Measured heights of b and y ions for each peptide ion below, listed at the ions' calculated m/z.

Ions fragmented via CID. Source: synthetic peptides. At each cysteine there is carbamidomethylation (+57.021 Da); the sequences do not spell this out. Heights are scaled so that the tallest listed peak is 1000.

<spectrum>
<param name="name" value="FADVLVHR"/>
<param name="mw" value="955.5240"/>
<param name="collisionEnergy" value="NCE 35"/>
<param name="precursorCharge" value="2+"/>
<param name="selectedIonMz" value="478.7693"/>
<ms2>
  <peak mz="175.1190" intensity="132" ion="y1"/>
  <peak mz="219.1128" intensity="236" ion="b2"/>
  <peak mz="262.6688" intensity="44" ion="y4(2+)"/>
  <peak mz="312.1779" intensity="430" ion="y2"/>
  <peak mz="312.2030" intensity="430" ion="y5(2+)"/>
  <peak mz="334.1397" intensity="492" ion="b3"/>
  <peak mz="369.7165" intensity="496" ion="y6(2+)"/>
  <peak mz="391.7134" intensity="2" ion="b7(2+)"/>
  <peak mz="405.2350" intensity="647" ion="y7(2+)"/>
  <peak mz="411.2463" intensity="700" ion="y3"/>
  <peak mz="433.2082" intensity="198" ion="b4"/>
  <peak mz="524.3303" intensity="1000" ion="y4"/>
  <peak mz="546.2922" intensity="236" ion="b5"/>
  <peak mz="623.3987" intensity="368" ion="y5"/>
  <peak mz="645.3607" intensity="140" ion="b6"/>
  <peak mz="738.4257" intensity="935" ion="y6"/>
  <peak mz="782.4196" intensity="194" ion="b7"/>
  <peak mz="809.4628" intensity="73" ion="y7"/>
</ms2>
</spectrum>

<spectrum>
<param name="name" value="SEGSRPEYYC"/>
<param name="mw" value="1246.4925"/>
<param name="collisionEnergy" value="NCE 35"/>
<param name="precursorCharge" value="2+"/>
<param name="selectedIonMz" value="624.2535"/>
<ms2>
  <peak mz="179.0485" intensity="97" ion="y1"/>
  <peak mz="217.0819" intensity="54" ion="b2"/>
  <peak mz="259.1219" intensity="1" ion="b5(2+)"/>
  <peak mz="274.1034" intensity="9" ion="b3"/>
  <peak mz="342.1118" intensity="473" ion="y2"/>
  <peak mz="361.1354" intensity="13" ion="b4"/>
  <peak mz="372.1696" intensity="1" ion="b7(2+)"/>
  <peak mz="453.7012" intensity="12" ion="b8(2+)"/>
  <peak mz="487.7055" intensity="3" ion="y7(2+)"/>
  <peak mz="505.1751" intensity="143" ion="y3"/>
  <peak mz="516.2162" intensity="62" ion="y8(2+)"/>
  <peak mz="517.2365" intensity="430" ion="b5"/>
  <peak mz="535.2329" intensity="191" ion="b9(2+)"/>
  <peak mz="580.7375" intensity="28" ion="y9(2+)"/>
  <peak mz="634.2177" intensity="3" ion="y4"/>
  <peak mz="731.2705" intensity="409" ion="y5"/>
  <peak mz="743.3318" intensity="214" ion="b7"/>
  <peak mz="887.3716" intensity="51" ion="y6"/>
  <peak mz="906.3952" intensity="739" ion="b8"/>
  <peak mz="974.4036" intensity="31" ion="y7"/>
  <peak mz="1031.4250" intensity="274" ion="y8"/>
  <peak mz="1069.4585" intensity="1000" ion="b9"/>
  <peak mz="1160.4677" intensity="1" ion="y9"/>
</ms2>
</spectrum>

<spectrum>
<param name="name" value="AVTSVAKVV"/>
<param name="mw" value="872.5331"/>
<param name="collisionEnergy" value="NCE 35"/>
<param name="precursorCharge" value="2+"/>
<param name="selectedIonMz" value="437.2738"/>
<ms2>
  <peak mz="171.1128" intensity="183" ion="b2"/>
  <peak mz="217.1547" intensity="190" ion="y2"/>
  <peak mz="258.1812" intensity="3" ion="y5(2+)"/>
  <peak mz="272.1605" intensity="92" ion="b3"/>
  <peak mz="329.2001" intensity="47" ion="b7(2+)"/>
  <peak mz="345.2496" intensity="97" ion="y3"/>
  <peak mz="352.2211" intensity="236" ion="y7(2+)"/>
  <peak mz="359.1925" intensity="48" ion="b4"/>
  <peak mz="378.7343" intensity="249" ion="b8(2+)"/>
  <peak mz="401.7553" intensity="5" ion="y8(2+)"/>
  <peak mz="416.2867" intensity="544" ion="y4"/>
  <peak mz="458.2609" intensity="254" ion="b5"/>
  <peak mz="515.3552" intensity="106" ion="y5"/>
  <peak mz="529.2980" intensity="82" ion="b6"/>
  <peak mz="602.3872" intensity="177" ion="y6"/>
  <peak mz="657.3930" intensity="308" ion="b7"/>
  <peak mz="703.4349" intensity="556" ion="y7"/>
  <peak mz="756.4614" intensity="1000" ion="b8"/>
  <peak mz="802.5033" intensity="1" ion="y8"/>
</ms2>
</spectrum>

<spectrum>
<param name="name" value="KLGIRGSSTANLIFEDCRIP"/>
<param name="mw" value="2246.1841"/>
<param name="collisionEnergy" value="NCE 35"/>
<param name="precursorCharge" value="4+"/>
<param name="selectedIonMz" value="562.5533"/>
<ms2>
  <peak mz="190.1358" intensity="2" ion="b5(3+)"/>
  <peak mz="193.1315" intensity="4" ion="y3(2+)"/>
  <peak mz="209.1430" intensity="6" ion="b6(3+)"/>
  <peak mz="229.1547" intensity="28" ion="y2"/>
  <peak mz="238.1537" intensity="6" ion="b7(3+)"/>
  <peak mz="242.1863" intensity="7" ion="b2"/>
  <peak mz="267.1643" intensity="7" ion="b8(3+)"/>
  <peak mz="273.1469" intensity="13" ion="y4(2+)"/>
  <peak mz="299.2078" intensity="7" ion="b3"/>
  <peak mz="313.2108" intensity="19" ion="b6(2+)"/>
  <peak mz="324.5259" intensity="6" ion="b10(3+)"/>
  <peak mz="330.6603" intensity="25" ion="y5(2+)"/>
  <peak mz="385.2558" intensity="58" ion="y3"/>
  <peak mz="395.1816" intensity="52" ion="y6(2+)"/>
  <peak mz="400.2349" intensity="137" ion="b12(3+)"/>
  <peak mz="400.2429" intensity="137" ion="b8(2+)"/>
  <peak mz="412.2918" intensity="19" ion="b4"/>
  <peak mz="437.9296" intensity="478" ion="b13(3+)"/>
  <peak mz="450.7667" intensity="32" ion="b9(2+)"/>
  <peak mz="468.7158" intensity="429" ion="y7(2+)"/>
  <peak mz="486.2853" intensity="53" ion="b10(2+)"/>
  <peak mz="486.9524" intensity="197" ion="b14(3+)"/>
  <peak mz="525.2579" intensity="77" ion="y8(2+)"/>
  <peak mz="529.9666" intensity="170" ion="b15(3+)"/>
  <peak mz="543.3067" intensity="243" ion="b11(2+)"/>
  <peak mz="545.2864" intensity="273" ion="y4"/>
  <peak mz="568.3090" intensity="23" ion="b16(3+)"/>
  <peak mz="568.3929" intensity="23" ion="b5"/>
  <peak mz="599.8488" intensity="529" ion="b12(2+)"/>
  <peak mz="612.6404" intensity="8" ion="y16(3+)"/>
  <peak mz="621.6525" intensity="28" ion="b17(3+)"/>
  <peak mz="625.4144" intensity="29" ion="b6"/>
  <peak mz="638.8214" intensity="49" ion="y10(2+)"/>
  <peak mz="650.3351" intensity="28" ion="y17(3+)"/>
  <peak mz="656.3908" intensity="1000" ion="b13(2+)"/>
  <peak mz="660.3134" intensity="168" ion="y5"/>
  <peak mz="669.3423" intensity="83" ion="y18(3+)"/>
  <peak mz="674.3399" intensity="668" ion="y11(2+)"/>
  <peak mz="707.0370" intensity="58" ion="y19(3+)"/>
  <peak mz="724.8638" intensity="31" ion="y12(2+)"/>
  <peak mz="729.9250" intensity="211" ion="b14(2+)"/>
  <peak mz="768.3798" intensity="37" ion="y13(2+)"/>
  <peak mz="789.3560" intensity="122" ion="y6"/>
  <peak mz="794.4463" intensity="96" ion="b15(2+)"/>
  <peak mz="799.4785" intensity="16" ion="b8"/>
  <peak mz="840.4065" intensity="8" ion="y15(2+)"/>
  <peak mz="851.9598" intensity="20" ion="b16(2+)"/>
  <peak mz="900.5261" intensity="12" ion="b9"/>
  <peak mz="918.4571" intensity="6" ion="y16(2+)"/>
  <peak mz="936.4244" intensity="218" ion="y7"/>
  <peak mz="971.5632" intensity="1" ion="b10"/>
  <peak mz="974.9991" intensity="1" ion="y17(2+)"/>
  <peak mz="1003.5098" intensity="7" ion="y18(2+)"/>
  <peak mz="1010.0256" intensity="31" ion="b18(2+)"/>
  <peak mz="1049.5084" intensity="2" ion="y8"/>
  <peak mz="1085.6062" intensity="1" ion="b11"/>
  <peak mz="1162.5925" intensity="2" ion="y9"/>
</ms2>
</spectrum>

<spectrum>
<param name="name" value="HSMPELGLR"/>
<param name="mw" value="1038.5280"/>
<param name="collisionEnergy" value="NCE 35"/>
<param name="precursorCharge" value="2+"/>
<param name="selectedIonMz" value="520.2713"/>
<ms2>
  <peak mz="175.1190" intensity="71" ion="y1"/>
  <peak mz="225.0982" intensity="437" ion="b2"/>
  <peak mz="227.0994" intensity="2" ion="b4(2+)"/>
  <peak mz="288.2030" intensity="7" ion="y2"/>
  <peak mz="291.6207" intensity="3" ion="b5(2+)"/>
  <peak mz="342.7056" intensity="14" ion="y6(2+)"/>
  <peak mz="345.2245" intensity="148" ion="y3"/>
  <peak mz="348.1627" intensity="3" ion="b6(2+)"/>
  <peak mz="356.1387" intensity="185" ion="b3"/>
  <peak mz="376.6734" intensity="13" ion="b7(2+)"/>
  <peak mz="408.2258" intensity="11" ion="y7(2+)"/>
  <peak mz="453.1915" intensity="12" ion="b4"/>
  <peak mz="458.3085" intensity="231" ion="y4"/>
  <peak mz="582.2341" intensity="115" ion="b5"/>
  <peak mz="587.3511" intensity="11" ion="y5"/>
  <peak mz="684.4039" intensity="1000" ion="y6"/>
  <peak mz="695.3181" intensity="29" ion="b6"/>
  <peak mz="752.3396" intensity="13" ion="b7"/>
  <peak mz="815.4444" intensity="743" ion="y7"/>
  <peak mz="865.4236" intensity="22" ion="b8"/>
  <peak mz="902.4764" intensity="586" ion="y8"/>
</ms2>
</spectrum>

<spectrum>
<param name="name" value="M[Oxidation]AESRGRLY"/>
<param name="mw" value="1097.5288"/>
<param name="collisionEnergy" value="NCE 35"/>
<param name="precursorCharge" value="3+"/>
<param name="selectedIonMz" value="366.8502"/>
<ms2>
  <peak mz="182.0812" intensity="93" ion="y1"/>
  <peak mz="219.0798" intensity="61" ion="b2"/>
  <peak mz="226.1368" intensity="9" ion="y3(2+)"/>
  <peak mz="254.6475" intensity="6" ion="y4(2+)"/>
  <peak mz="295.1652" intensity="20" ion="y2"/>
  <peak mz="296.1314" intensity="20" ion="b5(2+)"/>
  <peak mz="324.6421" intensity="391" ion="b6(2+)"/>
  <peak mz="332.6981" intensity="37" ion="y5(2+)"/>
  <peak mz="348.1224" intensity="1000" ion="b3"/>
  <peak mz="376.2141" intensity="449" ion="y6(2+)"/>
  <peak mz="402.6927" intensity="8" ion="b7(2+)"/>
  <peak mz="440.7354" intensity="611" ion="y7(2+)"/>
  <peak mz="451.2664" intensity="58" ion="y3"/>
  <peak mz="459.2347" intensity="109" ion="b8(2+)"/>
  <peak mz="476.2540" intensity="643" ion="y8(2+)"/>
  <peak mz="508.2878" intensity="34" ion="y4"/>
  <peak mz="648.2770" intensity="3" ion="b6"/>
  <peak mz="664.3889" intensity="1" ion="y5"/>
  <peak mz="751.4210" intensity="1" ion="y6"/>
</ms2>
</spectrum>

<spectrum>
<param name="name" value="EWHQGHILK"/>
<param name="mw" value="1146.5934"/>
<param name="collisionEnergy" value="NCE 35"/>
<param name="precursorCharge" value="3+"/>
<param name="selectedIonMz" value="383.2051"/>
<ms2>
  <peak mz="147.1128" intensity="126" ion="y1"/>
  <peak mz="187.1441" intensity="29" ion="y3(2+)"/>
  <peak mz="227.0977" intensity="7" ion="b3(2+)"/>
  <peak mz="255.6736" intensity="41" ion="y4(2+)"/>
  <peak mz="260.1969" intensity="61" ion="y2"/>
  <peak mz="284.1843" intensity="120" ion="y5(2+)"/>
  <peak mz="291.1270" intensity="4" ion="b4(2+)"/>
  <peak mz="316.1292" intensity="101" ion="b2"/>
  <peak mz="348.2136" intensity="475" ion="y6(2+)"/>
  <peak mz="373.2809" intensity="162" ion="y3"/>
  <peak mz="388.1672" intensity="12" ion="b6(2+)"/>
  <peak mz="416.7430" intensity="1000" ion="y7(2+)"/>
  <peak mz="444.7092" intensity="47" ion="b7(2+)"/>
  <peak mz="453.1881" intensity="61" ion="b3"/>
  <peak mz="501.2512" intensity="520" ion="b8(2+)"/>
  <peak mz="509.7827" intensity="106" ion="y8(2+)"/>
  <peak mz="510.3398" intensity="130" ion="y4"/>
  <peak mz="567.3613" intensity="45" ion="y5"/>
  <peak mz="581.2466" intensity="15" ion="b4"/>
  <peak mz="638.2681" intensity="9" ion="b5"/>
  <peak mz="695.4199" intensity="11" ion="y6"/>
  <peak mz="775.3270" intensity="10" ion="b6"/>
</ms2>
</spectrum>

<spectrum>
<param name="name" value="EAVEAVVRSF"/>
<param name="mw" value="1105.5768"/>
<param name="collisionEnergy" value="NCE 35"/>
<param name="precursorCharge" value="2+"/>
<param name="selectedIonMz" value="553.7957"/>
<ms2>
  <peak mz="166.0863" intensity="269" ion="y1"/>
  <peak mz="201.0870" intensity="100" ion="b2"/>
  <peak mz="253.1183" intensity="555" ion="y2"/>
  <peak mz="300.1554" intensity="207" ion="b3"/>
  <peak mz="304.1818" intensity="8" ion="y5(2+)"/>
  <peak mz="404.2216" intensity="39" ion="y7(2+)"/>
  <peak mz="409.2194" intensity="765" ion="y3"/>
  <peak mz="427.7402" intensity="163" ion="b8(2+)"/>
  <peak mz="429.1980" intensity="198" ion="b4"/>
  <peak mz="453.7558" intensity="280" ion="y8(2+)"/>
  <peak mz="471.2562" intensity="601" ion="b9(2+)"/>
  <peak mz="489.2744" intensity="96" ion="y9(2+)"/>
  <peak mz="500.2351" intensity="167" ion="b5"/>
  <peak mz="508.2878" intensity="1000" ion="y4"/>
  <peak mz="599.3035" intensity="228" ion="b6"/>
  <peak mz="607.3562" intensity="491" ion="y5"/>
  <peak mz="678.3933" intensity="419" ion="y6"/>
  <peak mz="698.3719" intensity="212" ion="b7"/>
  <peak mz="807.4359" intensity="329" ion="y7"/>
  <peak mz="854.4730" intensity="721" ion="b8"/>
  <peak mz="906.5043" intensity="99" ion="y8"/>
  <peak mz="941.5051" intensity="496" ion="b9"/>
  <peak mz="977.5414" intensity="12" ion="y9"/>
</ms2>
</spectrum>

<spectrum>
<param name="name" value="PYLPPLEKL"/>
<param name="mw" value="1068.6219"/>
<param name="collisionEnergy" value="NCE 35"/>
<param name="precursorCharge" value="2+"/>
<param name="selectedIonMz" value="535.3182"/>
<ms2>
  <peak mz="260.1969" intensity="30" ion="y2"/>
  <peak mz="261.1234" intensity="499" ion="b2"/>
  <peak mz="300.1918" intensity="1" ion="y5(2+)"/>
  <peak mz="348.7182" intensity="5" ion="y6(2+)"/>
  <peak mz="374.2074" intensity="418" ion="b3"/>
  <peak mz="389.2395" intensity="12" ion="y3"/>
  <peak mz="405.2602" intensity="11" ion="y7(2+)"/>
  <peak mz="469.7709" intensity="23" ion="b8(2+)"/>
  <peak mz="471.2602" intensity="29" ion="b4"/>
  <peak mz="486.7919" intensity="1" ion="y8(2+)"/>
  <peak mz="502.3235" intensity="4" ion="y4"/>
  <peak mz="568.3130" intensity="4" ion="b5"/>
  <peak mz="599.3763" intensity="34" ion="y5"/>
  <peak mz="681.3970" intensity="30" ion="b6"/>
  <peak mz="696.4291" intensity="1000" ion="y6"/>
  <peak mz="809.5131" intensity="340" ion="y7"/>
  <peak mz="810.4396" intensity="226" ion="b7"/>
  <peak mz="938.5346" intensity="16" ion="b8"/>
  <peak mz="972.5764" intensity="38" ion="y8"/>
</ms2>
</spectrum>

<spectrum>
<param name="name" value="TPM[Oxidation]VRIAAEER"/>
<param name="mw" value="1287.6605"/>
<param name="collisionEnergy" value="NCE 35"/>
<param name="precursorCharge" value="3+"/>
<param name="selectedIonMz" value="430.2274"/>
<ms2>
  <peak mz="175.1190" intensity="76" ion="y1"/>
  <peak mz="199.1077" intensity="180" ion="b2"/>
  <peak mz="217.1057" intensity="5" ion="y3(2+)"/>
  <peak mz="252.6243" intensity="14" ion="y4(2+)"/>
  <peak mz="288.1428" intensity="18" ion="y5(2+)"/>
  <peak mz="301.1600" intensity="121" ion="b5(2+)"/>
  <peak mz="304.1616" intensity="388" ion="y2"/>
  <peak mz="344.6848" intensity="59" ion="y6(2+)"/>
  <peak mz="346.1431" intensity="11" ion="b3"/>
  <peak mz="357.7020" intensity="116" ion="b6(2+)"/>
  <peak mz="393.2206" intensity="192" ion="b7(2+)"/>
  <peak mz="422.7354" intensity="158" ion="y7(2+)"/>
  <peak mz="433.2041" intensity="5" ion="y3"/>
  <peak mz="445.2115" intensity="15" ion="b4"/>
  <peak mz="472.2696" intensity="320" ion="y8(2+)"/>
  <peak mz="493.2604" intensity="174" ion="b9(2+)"/>
  <peak mz="504.2412" intensity="220" ion="y4"/>
  <peak mz="545.7873" intensity="1000" ion="y9(2+)"/>
  <peak mz="557.7817" intensity="38" ion="b10(2+)"/>
  <peak mz="575.2784" intensity="104" ion="y5"/>
  <peak mz="594.3137" intensity="626" ion="y10(2+)"/>
  <peak mz="601.3126" intensity="105" ion="b5"/>
  <peak mz="688.3624" intensity="119" ion="y6"/>
  <peak mz="714.3967" intensity="15" ion="b6"/>
  <peak mz="785.4338" intensity="13" ion="b7"/>
  <peak mz="856.4709" intensity="11" ion="b8"/>
  <peak mz="985.5135" intensity="1" ion="b9"/>
</ms2>
</spectrum>

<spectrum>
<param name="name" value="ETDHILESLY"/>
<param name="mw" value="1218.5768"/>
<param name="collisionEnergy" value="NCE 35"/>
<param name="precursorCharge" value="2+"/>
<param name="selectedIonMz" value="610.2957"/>
<ms2>
  <peak mz="182.0812" intensity="153" ion="y1"/>
  <peak mz="231.0975" intensity="3" ion="b2"/>
  <peak mz="295.1652" intensity="110" ion="y2"/>
  <peak mz="346.1245" intensity="3" ion="b3"/>
  <peak mz="355.1794" intensity="1" ion="b6(2+)"/>
  <peak mz="382.1973" intensity="133" ion="y3"/>
  <peak mz="419.7007" intensity="8" ion="b7(2+)"/>
  <peak mz="437.7371" intensity="21" ion="y7(2+)"/>
  <peak mz="463.2167" intensity="73" ion="b8(2+)"/>
  <peak mz="483.1834" intensity="6" ion="b4"/>
  <peak mz="495.2505" intensity="1" ion="y8(2+)"/>
  <peak mz="511.2399" intensity="1000" ion="y4"/>
  <peak mz="519.7587" intensity="842" ion="b9(2+)"/>
  <peak mz="596.2675" intensity="37" ion="b5"/>
  <peak mz="624.3239" intensity="18" ion="y5"/>
  <peak mz="709.3515" intensity="178" ion="b6"/>
  <peak mz="737.4080" intensity="4" ion="y6"/>
  <peak mz="838.3941" intensity="348" ion="b7"/>
  <peak mz="874.4669" intensity="10" ion="y7"/>
  <peak mz="925.4261" intensity="256" ion="b8"/>
  <peak mz="989.4938" intensity="5" ion="y8"/>
  <peak mz="1038.5103" intensity="536" ion="b9"/>
  <peak mz="1090.5415" intensity="1" ion="y9"/>
</ms2>
</spectrum>

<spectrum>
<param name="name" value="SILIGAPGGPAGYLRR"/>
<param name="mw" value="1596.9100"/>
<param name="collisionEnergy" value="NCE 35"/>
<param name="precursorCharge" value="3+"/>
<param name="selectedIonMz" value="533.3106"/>
<ms2>
  <peak mz="166.1137" intensity="2" ion="y2(2+)"/>
  <peak mz="175.1190" intensity="3" ion="y1"/>
  <peak mz="201.1234" intensity="144" ion="b2"/>
  <peak mz="304.1874" intensity="1" ion="y4(2+)"/>
  <peak mz="314.2074" intensity="244" ion="b3"/>
  <peak mz="331.2201" intensity="2" ion="y2"/>
  <peak mz="332.6981" intensity="3" ion="y5(2+)"/>
  <peak mz="368.2166" intensity="4" ion="y6(2+)"/>
  <peak mz="416.7430" intensity="6" ion="y7(2+)"/>
  <peak mz="427.2915" intensity="261" ion="b4"/>
  <peak mz="444.3041" intensity="4" ion="y3"/>
  <peak mz="445.2538" intensity="16" ion="y8(2+)"/>
  <peak mz="473.7645" intensity="13" ion="y9(2+)"/>
  <peak mz="484.3130" intensity="31" ion="b5"/>
  <peak mz="522.2909" intensity="168" ion="y10(2+)"/>
  <peak mz="555.3501" intensity="42" ion="b6"/>
  <peak mz="557.8094" intensity="125" ion="y11(2+)"/>
  <peak mz="586.3202" intensity="1000" ion="y12(2+)"/>
  <peak mz="607.3674" intensity="4" ion="y4"/>
  <peak mz="642.8622" intensity="754" ion="y13(2+)"/>
  <peak mz="652.4028" intensity="7" ion="b7"/>
  <peak mz="664.3889" intensity="35" ion="y5"/>
  <peak mz="699.4042" intensity="740" ion="y14(2+)"/>
  <peak mz="709.4243" intensity="4" ion="b8"/>
  <peak mz="712.4064" intensity="6" ion="b15(2+)"/>
  <peak mz="735.4260" intensity="5" ion="y6"/>
  <peak mz="755.9463" intensity="5" ion="y15(2+)"/>
  <peak mz="766.4457" intensity="23" ion="b9"/>
  <peak mz="832.4788" intensity="1" ion="y7"/>
  <peak mz="863.4985" intensity="1" ion="b10"/>
  <peak mz="889.5002" intensity="1" ion="y8"/>
  <peak mz="934.5356" intensity="2" ion="b11"/>
  <peak mz="946.5217" intensity="1" ion="y9"/>
  <peak mz="1043.5745" intensity="1" ion="y10"/>
</ms2>
</spectrum>